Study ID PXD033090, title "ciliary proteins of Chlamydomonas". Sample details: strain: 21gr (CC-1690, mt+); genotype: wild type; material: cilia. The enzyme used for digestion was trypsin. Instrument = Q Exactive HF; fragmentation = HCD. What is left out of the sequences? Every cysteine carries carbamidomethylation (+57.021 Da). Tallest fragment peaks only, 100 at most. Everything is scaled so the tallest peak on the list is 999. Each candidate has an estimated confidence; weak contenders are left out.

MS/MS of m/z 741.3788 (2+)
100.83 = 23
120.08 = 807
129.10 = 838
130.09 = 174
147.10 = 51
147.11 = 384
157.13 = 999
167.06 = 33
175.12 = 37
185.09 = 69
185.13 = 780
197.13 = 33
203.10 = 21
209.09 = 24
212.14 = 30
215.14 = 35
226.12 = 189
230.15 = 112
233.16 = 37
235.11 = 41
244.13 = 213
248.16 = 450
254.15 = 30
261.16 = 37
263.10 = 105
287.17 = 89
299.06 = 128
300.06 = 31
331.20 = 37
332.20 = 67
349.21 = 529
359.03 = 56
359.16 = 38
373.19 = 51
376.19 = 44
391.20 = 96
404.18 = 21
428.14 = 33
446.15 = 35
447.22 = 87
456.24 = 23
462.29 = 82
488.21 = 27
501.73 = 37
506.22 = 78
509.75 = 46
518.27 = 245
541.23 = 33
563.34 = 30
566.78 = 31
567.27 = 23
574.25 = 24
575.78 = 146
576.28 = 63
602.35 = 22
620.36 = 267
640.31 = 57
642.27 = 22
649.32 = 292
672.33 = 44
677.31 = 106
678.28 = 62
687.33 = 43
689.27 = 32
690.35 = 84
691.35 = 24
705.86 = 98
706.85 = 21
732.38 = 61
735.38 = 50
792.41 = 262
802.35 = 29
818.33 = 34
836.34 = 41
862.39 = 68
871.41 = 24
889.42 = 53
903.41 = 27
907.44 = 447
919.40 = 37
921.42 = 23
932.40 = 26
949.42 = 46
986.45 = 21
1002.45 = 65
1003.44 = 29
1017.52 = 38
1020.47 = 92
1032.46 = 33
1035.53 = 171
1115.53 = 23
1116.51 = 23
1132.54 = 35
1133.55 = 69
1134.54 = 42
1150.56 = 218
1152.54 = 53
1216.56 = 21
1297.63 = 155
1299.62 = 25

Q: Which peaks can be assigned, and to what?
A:
- y1, 147.11
- y2, 248.16
- y3, 349.21
- y4, 462.29
- y5, 563.34
- y6, 620.36
- y7, 735.38
- y8, 792.41
- y9, 907.44
- y10, 1035.53
- y10^2, 518.27
- y11, 1150.56
- y11^2, 575.78
- y12, 1297.63
- y12^2, 649.32
- y13^2, 705.86
- b2, 185.13
- b3, 332.20
- b4, 447.22
- b6, 690.35
- b8, 862.39
- b10, 1020.47
- b11, 1133.55
- y1-H2O, 129.10
- y1-NH3, 130.09
- y2-H2O, 230.15
- y3-H2O, 331.20
- y6-H2O, 602.35
- y9-H2O, 889.42
- y10-H2O, 1017.52
- y10-NH3^2, 509.75
- y11-H2O^2, 566.78
- y12-H2O^2, 640.31
- b6-H2O, 672.33
- b10-H2O, 1002.45
- b10-NH3, 1003.44
- b10-H2O^2, 501.73
- b11-H2O, 1115.53
- a2, 157.13
- p-H2O^2, 732.38
- internal TT-H2O, 185.09
- internal TI-H2O, 197.13
- internal TT, 203.10
- internal TI, 215.14
- internal LF-CO, 233.16
- internal FD-CO, 235.11
- internal DK, 244.13
- internal LF, 261.16
- internal FD, 263.10
- internal DKD, 359.16
- internal LFD, 376.19
- internal FDK, 391.20
- internal FDKD, 506.22
- imm. F, 120.08

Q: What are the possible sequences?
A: ALFDKDGDGTITTK
Chance of being right: 0.99

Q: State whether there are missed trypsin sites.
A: Uncut after K5; total 1.

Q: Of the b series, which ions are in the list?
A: b2, b3, b4, b6, b8, b10 and b11.